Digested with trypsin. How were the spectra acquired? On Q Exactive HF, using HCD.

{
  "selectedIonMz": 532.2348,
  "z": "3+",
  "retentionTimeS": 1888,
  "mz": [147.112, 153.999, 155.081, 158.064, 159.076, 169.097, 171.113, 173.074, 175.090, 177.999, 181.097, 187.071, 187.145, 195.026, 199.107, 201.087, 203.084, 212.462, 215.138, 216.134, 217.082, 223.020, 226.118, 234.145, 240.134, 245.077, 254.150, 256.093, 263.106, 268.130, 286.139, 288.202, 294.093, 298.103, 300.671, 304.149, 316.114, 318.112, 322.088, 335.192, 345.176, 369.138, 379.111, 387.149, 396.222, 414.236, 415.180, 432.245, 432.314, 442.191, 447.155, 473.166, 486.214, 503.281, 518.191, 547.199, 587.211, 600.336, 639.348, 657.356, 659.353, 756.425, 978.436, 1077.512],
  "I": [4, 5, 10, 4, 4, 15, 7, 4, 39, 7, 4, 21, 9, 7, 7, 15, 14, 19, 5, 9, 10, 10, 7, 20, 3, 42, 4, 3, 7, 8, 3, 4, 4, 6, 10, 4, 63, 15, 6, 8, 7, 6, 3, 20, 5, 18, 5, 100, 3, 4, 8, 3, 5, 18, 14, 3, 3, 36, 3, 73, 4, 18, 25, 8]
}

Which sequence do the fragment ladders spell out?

The precursor appears at m/z 532.2348 with charge 3+; its neutral mass is 1593.683 Da.

Beginning at water plus a proton (19.018), read the y ions from the C-terminus:
y1 147.112: +128.094 = K
y2 234.145: +87.033 = S
y3 335.192: +101.047 = T
y4 432.245: +97.053 = P
y5 503.281: +71.036 = A
y6 600.336: +97.055 = P
y7 657.356: +57.020 = G
y8 756.425: +99.069 = V
y9 978.436: +222.011 = C(+119.00)
y10 1077.512: +99.076 = V
The whole peptide (MH+) lies 517.18 above the last y ion, matching residues not identified by this step

Series: b; read from: N-terminus; start: a proton (1.007):
b2 203.084: +202.077 = tentatively A + M, or C + V, or D + S, or T + T, order unknown
b3 318.112: +115.028 = D
b4 447.155: +129.043 = E
b5 518.191: +71.036 = A

Result: (202.077 Da)DEAVC(cys)VGPAPTSK, incomplete where a mass is shown.

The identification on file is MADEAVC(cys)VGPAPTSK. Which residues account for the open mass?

The gap of 202.077 is MA, calculated 202.078.
Its calculated mass is 1593.684 Da, and the precursor gives 1593.683.

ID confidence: good
Labelled peaks:
m/z 147.112: y1
m/z 155.081: int. GP
m/z 159.076: int. AD-CO
m/z 169.097: int. PA
m/z 171.113: int. AV
m/z 175.090: a2
m/z 181.097: int. PT-H2O
m/z 187.071: int. AD
m/z 199.107: int. PT
m/z 201.087: int. EA
m/z 203.084: b2
m/z 216.134: y2-H2O
m/z 217.082: int. DE-CO
m/z 226.118: int. GPA
m/z 234.145: y2
m/z 245.077: int. DE
m/z 254.150: int. VGP
m/z 268.130: int. PTS-H2O
m/z 286.139: int. PTS
m/z 294.093: int. VC(cys)-CO
m/z 298.103: int. ADE-H2O
m/z 300.671: y6++
m/z 316.114: int. ADE
m/z 318.112: b3
m/z 322.088: int. VC(cys)
m/z 335.192: y3
m/z 379.111: int. C(cys)VG
m/z 387.149: int. ADEA
m/z 414.236: y4-H2O
m/z 415.180: int. DEAV
m/z 432.245: y4
m/z 447.155: b4
m/z 503.281: y5
m/z 518.191: b5
m/z 600.336: y6
m/z 639.348: y7-H2O
m/z 657.356: y7
m/z 756.425: y8
m/z 978.436: y9
m/z 1077.512: y10